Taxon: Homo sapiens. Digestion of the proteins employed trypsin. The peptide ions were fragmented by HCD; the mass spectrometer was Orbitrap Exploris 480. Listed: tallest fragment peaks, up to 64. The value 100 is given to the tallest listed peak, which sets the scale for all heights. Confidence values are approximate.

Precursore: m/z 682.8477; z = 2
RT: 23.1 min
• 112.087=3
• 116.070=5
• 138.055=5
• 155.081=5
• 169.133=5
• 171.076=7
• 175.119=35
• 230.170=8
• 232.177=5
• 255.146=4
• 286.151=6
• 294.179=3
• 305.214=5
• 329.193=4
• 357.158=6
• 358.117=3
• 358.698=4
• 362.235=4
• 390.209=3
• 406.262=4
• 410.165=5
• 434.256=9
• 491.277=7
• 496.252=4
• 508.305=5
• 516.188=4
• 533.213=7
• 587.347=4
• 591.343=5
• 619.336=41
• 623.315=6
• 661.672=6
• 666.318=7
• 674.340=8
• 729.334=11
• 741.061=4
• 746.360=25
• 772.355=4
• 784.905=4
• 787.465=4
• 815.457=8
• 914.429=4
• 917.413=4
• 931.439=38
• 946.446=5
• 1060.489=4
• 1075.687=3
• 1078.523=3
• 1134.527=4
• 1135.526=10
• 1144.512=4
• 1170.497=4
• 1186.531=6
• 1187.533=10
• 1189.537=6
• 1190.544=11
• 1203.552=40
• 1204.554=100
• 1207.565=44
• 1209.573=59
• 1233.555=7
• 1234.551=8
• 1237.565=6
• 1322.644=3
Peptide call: [TMTpro]-EGQPVC[Carbamidomethyl]SQR
Estimated probability: 95%
Calculated mass: 1363.6839 Da
Precursor mass error: -2.2 ppm
Intensity explained: 33%
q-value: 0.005
Protein's organism: Homo sapiens
Neutral mass: 1363.681 Da
Stretches of unproven order: P4-V5, S7-Q8
Fragment ions: 112.09 [imm. R-NH3], 175.12 [y1], 286.15 [y2-NH3], 305.21 [tag ion], 357.16 [PVC[Carbamidomethyl] internal], 390.21 [y3], 406.26 [a1], 434.26 [b1], 491.28 [b2], 533.21 [y4-NH3], 591.34 [a3], 619.34 [b3], 674.34 [precursor-NH3^2], 729.33 [y6-NH3], 746.36 [y6], 787.47 [a5], 815.46 [b5], 931.44 [y8]